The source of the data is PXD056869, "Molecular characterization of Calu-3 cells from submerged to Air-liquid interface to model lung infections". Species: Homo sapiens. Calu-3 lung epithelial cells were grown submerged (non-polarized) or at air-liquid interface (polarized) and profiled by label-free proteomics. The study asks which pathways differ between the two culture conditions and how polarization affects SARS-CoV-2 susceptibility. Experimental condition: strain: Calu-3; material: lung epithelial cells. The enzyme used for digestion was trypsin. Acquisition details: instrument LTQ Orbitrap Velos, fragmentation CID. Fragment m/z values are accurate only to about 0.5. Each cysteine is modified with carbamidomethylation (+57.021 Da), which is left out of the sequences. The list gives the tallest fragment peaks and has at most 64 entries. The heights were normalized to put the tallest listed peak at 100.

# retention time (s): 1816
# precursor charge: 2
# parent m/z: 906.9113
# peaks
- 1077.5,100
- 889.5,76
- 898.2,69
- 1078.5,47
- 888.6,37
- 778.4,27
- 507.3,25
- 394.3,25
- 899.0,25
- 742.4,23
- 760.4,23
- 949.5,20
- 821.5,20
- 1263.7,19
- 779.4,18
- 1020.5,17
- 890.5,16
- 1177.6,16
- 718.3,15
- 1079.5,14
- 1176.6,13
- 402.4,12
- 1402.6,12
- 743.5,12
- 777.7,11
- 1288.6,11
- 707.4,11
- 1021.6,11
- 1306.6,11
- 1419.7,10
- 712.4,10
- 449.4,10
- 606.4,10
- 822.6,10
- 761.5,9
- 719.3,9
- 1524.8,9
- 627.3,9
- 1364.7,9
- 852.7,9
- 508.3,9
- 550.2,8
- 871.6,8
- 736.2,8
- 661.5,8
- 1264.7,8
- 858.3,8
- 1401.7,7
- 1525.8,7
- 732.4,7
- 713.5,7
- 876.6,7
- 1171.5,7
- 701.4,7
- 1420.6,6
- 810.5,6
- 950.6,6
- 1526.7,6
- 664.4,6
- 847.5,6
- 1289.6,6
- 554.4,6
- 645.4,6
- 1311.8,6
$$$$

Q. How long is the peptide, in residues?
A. The peptide has 16 residues.

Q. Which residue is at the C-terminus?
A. Lysine, i.e. K.

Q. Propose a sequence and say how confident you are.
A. CQCTSVGAQNTVICSK
ID confidence: firm
Competing matches: none close

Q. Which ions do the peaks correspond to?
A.
1077.5,y10
898.2,p-H2O(2+)
1078.5,y10 iso1
507.3,y4
394.3,y3
949.5,y8
821.5,y7
1263.7,y12
1020.5,y9
718.3,b6-H2O
1176.6,y11
1402.6,b13-NH3
1288.6,b12-H2O
707.4,y6
1021.6,y9 iso1
1306.6,b12
1419.7,b13
606.4,y5
822.6,y7 iso1
1524.8,y14
1364.7,y13
508.3,y4 iso1
550.2,b4
736.2,b6
1264.7,y12 iso1
1401.7,b13-H2O
1525.8,y14 iso1
1420.6,b13 iso1
950.6,y8 iso1

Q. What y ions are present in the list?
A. y3, y4, y5, y6, y7, y8, y9, y10, y11, y12, y13 and y14.

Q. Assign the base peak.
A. mz=1077.5; ion=y10; description=the last 10 residues (GAQNTVICSK), charge 1+

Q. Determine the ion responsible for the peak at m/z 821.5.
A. That's y7 at m/z 821.5, in other words the last 7 residues (NTVICSK), charge 1+.